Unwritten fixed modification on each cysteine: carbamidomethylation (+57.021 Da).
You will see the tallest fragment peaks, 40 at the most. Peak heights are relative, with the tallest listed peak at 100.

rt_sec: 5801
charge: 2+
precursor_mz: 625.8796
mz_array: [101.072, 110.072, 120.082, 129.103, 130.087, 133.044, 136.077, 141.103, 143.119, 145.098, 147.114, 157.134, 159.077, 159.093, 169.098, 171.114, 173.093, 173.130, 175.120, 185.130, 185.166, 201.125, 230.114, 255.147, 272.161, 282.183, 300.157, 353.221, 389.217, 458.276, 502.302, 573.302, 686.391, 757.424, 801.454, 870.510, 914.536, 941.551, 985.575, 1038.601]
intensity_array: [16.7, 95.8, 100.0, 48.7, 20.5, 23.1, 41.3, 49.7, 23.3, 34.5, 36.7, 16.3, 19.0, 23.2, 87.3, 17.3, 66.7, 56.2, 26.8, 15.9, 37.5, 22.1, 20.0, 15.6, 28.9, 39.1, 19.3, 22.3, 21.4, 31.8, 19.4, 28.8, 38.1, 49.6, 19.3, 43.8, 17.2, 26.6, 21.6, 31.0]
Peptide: LVPALAIDVSPR, probability 99%
PTMs: none
Chemical formula: C57H99N15O16
Error: +4.2 ppm
From protein: Mitochondrial 37S ribosomal protein MRP1 (CAALFM_C301850WA, A0A1D8PJB1)
Measured neutral mass: 1249.745 Da
Assigned peaks: 175.120 is y1 | 458.276 is y4 | 573.302 is y5 | 686.391 is y6 | 757.424 is y7 | 870.510 is y8 | 941.551 is y9 | 1038.601 is y10 | 255.147 is y2-NH3 | 185.166 is a2 | 282.183 is int(PAL) | 300.157 is int(AID) | 353.221 is int(PALA)

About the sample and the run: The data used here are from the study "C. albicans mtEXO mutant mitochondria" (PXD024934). The sample was prepared from Candida albicans. Experimental condition: material: isolated mitochondria; extract: FASP trypsin digest. The digesting enzyme was trypsin. The mass spectrometer used was LTQ Orbitrap Elite, with HCD as the fragmentation method.